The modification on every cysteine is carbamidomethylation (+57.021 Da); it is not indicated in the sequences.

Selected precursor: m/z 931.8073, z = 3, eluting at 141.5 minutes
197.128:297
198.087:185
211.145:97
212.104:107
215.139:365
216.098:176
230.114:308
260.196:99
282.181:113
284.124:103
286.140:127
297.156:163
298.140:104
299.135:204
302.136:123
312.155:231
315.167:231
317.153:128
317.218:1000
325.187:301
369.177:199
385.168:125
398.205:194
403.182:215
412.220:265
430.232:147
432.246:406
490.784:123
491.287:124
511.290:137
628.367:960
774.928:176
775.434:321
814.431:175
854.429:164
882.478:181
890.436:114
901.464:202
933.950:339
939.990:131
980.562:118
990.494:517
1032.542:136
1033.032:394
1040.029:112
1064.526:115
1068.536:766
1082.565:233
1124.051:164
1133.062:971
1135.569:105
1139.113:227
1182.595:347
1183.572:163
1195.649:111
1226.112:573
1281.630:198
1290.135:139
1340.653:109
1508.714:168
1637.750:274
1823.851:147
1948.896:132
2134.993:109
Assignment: none found

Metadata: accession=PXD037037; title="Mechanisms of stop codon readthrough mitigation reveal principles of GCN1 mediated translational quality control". Species in the dataset: Caenorhabditis elegans and Homo sapiens. For digestion, trypsin was used. For these measurements the instrument was Q Exactive HF and fragmentation was done by HCD.